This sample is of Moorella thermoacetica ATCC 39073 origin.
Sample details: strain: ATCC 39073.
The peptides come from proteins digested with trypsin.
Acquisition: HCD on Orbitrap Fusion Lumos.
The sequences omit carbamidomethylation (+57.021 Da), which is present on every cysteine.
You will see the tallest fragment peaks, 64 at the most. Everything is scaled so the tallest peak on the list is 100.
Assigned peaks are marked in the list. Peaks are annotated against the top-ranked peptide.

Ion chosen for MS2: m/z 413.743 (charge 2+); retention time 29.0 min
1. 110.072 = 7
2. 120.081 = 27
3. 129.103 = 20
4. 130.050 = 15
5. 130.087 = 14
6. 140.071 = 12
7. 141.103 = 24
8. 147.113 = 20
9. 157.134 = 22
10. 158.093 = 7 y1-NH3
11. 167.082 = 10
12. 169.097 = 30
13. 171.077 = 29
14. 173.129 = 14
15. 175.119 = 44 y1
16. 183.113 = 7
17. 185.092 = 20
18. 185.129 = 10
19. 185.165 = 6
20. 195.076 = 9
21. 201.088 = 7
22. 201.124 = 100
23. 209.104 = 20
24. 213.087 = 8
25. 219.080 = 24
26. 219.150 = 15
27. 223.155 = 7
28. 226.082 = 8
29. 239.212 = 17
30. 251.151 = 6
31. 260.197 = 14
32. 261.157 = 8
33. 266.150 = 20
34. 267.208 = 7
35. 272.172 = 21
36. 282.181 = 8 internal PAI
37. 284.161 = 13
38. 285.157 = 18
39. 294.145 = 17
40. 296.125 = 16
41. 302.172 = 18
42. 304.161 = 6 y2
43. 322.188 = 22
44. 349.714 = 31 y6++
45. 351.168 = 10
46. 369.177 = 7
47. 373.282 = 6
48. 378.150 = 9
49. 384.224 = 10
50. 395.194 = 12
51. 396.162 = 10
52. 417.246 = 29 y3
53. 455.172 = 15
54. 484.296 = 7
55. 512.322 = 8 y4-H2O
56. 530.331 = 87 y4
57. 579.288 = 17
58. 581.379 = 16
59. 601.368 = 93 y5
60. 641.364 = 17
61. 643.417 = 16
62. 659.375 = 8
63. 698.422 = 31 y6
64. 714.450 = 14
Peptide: GAPAILER (prob. 99%)
Formula: C36H63N11O11
Monoisotopic mass: 825.4709 Da
Share of listed intensity explained: 29%
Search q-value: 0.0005
From protein: NADH dehydrogenase subunit E (Moth_1719, Q2RHR8)
Position in protein: 92-99
Measured neutral mass: 825.471 Da